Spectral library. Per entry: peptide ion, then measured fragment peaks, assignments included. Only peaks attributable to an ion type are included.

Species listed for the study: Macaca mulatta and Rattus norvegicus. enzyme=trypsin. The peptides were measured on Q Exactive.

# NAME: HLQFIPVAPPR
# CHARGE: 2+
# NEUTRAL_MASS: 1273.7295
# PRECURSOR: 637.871
101.071 / 6 [Imm-Q]
110.071 / 74 [Imm-H]
112.087 / 5 [Imm-R-NH3]
120.081 / 21 [Imm-F]
175.119 / 18 [y1]
223.155 / 71 [a2]
242.149 / 8 [int. LQ]
251.149 / 86 [b2]
352.197 / 17 [y3-NH3]
361.197 / 42 [b3-H2O]
369.224 / 16 [y3]
379.207 / 12 [b3]
389.217 / 12 [int. LQF]
440.258 / 7 [y4]
498.278 / 7 [a4]
526.276 / 19 [b4]
749.466 / 18 [y7]
896.531 / 45 [y8]
1007.564 / 11 [y9-NH3]
1024.591 / 100 [y9]
1137.680 / 23 [y10]
Confidence in the match: confident, 99%

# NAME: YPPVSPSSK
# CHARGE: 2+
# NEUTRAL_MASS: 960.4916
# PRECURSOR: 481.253
70.066 / 100 [Imm-P]
72.081 / 30 [Imm-V]
84.081 / 19 [Imm-K-NH3]
129.102 / 25 [y1-H2O]
130.086 / 9 [y1-NH3]
136.075 / 38 [Imm-Y]
147.112 / 15 [y1]
169.133 / 41 [int. PV-CO]
197.128 / 16 [int. PV]
216.134 / 3 [y2-H2O]
233.128 / 30 [a2]
234.147 / 7 [y2]
261.123 / 12 [b2]
284.161 / 3 [int. PVS]
351.195 / 12 [y7^2]
399.721 / 30 [y8^2]
418.229 / 22 [y4]
487.251 / 3 [y5-H2O]
505.259 / 15 [y5]
604.331 / 5 [y6]
683.375 / 4 [y7-H2O]
701.381 / 59 [y7]
798.438 / 5 [y8]
Confidence in the match: confident, 99%

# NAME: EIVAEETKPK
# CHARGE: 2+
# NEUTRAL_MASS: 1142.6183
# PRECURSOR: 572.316
84.045 / 5 [Imm-E-H2O]
84.081 / 34 [Imm-K-NH3]
86.097 / 15 [Imm-L/I]
101.108 / 3 [Imm-K]
102.055 / 8 [a1]
129.102 / 70 [y1-H2O]
130.086 / 23 [y1-NH3]
143.117 / 5 [int. VA-CO]
147.112 / 67 [y1]
171.112 / 12 [int. VA]
173.092 / 3 [int. AE-CO]
201.086 / 10 [int. AE]
215.139 / 100 [a2]
225.123 / 14 [b2-H2O]
230.150 / 15 [int. TK]
243.133 / 56 [b2]
244.165 / 26 [y2]
324.192 / 20 [b3-H2O]
330.131 / 4 [int. AEE]
342.200 / 8 [b3]
372.259 / 9 [y3]
395.228 / 5 [b4-H2O]
401.717 / 5 [y7^2]
431.177 / 4 [int. AEET]
451.255 / 15 [y8^2]
473.307 / 13 [y4]
563.316 / 4 [p-H2O^2]
602.354 / 23 [y5]
731.392 / 37 [y6]
802.428 / 67 [y7]
901.499 / 42 [y8]
Confidence in the match: confident, 99%

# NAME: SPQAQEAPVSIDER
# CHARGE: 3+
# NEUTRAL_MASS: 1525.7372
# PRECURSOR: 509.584
175.119 / 43 [y1]
268.165 / 23 [int. APV]
304.161 / 78 [y2]
384.186 / 19 [b4]
408.219 / 12 [y7^2]
419.185 / 13 [y3]
512.238 / 19 [b5]
619.304 / 100 [y5]
641.286 / 40 [b6]
712.321 / 44 [b7]
718.372 / 25 [y6]
815.424 / 62 [y7]
Confidence in the match: confident, 99%

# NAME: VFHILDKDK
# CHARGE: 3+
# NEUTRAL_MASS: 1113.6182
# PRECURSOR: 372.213
84.081 / 63 [Imm-K-NH3]
86.097 / 45 [Imm-L/I]
101.107 / 4 [Imm-K]
110.071 / 58 [Imm-H]
120.081 / 75 [Imm-F]
129.102 / 64 [y1-H2O]
130.086 / 18 [y1-NH3]
147.112 / 21 [y1]
219.148 / 22 [a2]
223.154 / 34 [int. HI-CO]
244.129 / 20 [y2-H2O]
251.149 / 21 [int. HI]
257.139 / 25 [int. FH-CO]
262.139 / 25 [y2]
285.133 / 100 [int. FH]
357.210 / 3 [y6-H2O^2]
359.154 / 5 [int. DKD]
384.201 / 22 [b3]
390.233 / 20 [y3]
398.217 / 24 [int. FHI]
425.740 / 8 [y7-H2O^2]
434.747 / 30 [y7^2]
472.238 / 11 [int. LDKD]
479.257 / 11 [int. HILD]
499.275 / 4 [y8-H2O^2]
505.261 / 18 [y4]
508.281 / 20 [y8^2]
600.332 / 7 [y5-H2O]
618.344 / 44 [y5]
713.424 / 9 [y6-H2O]
731.426 / 55 [y6]
Confidence in the match: confident, 99%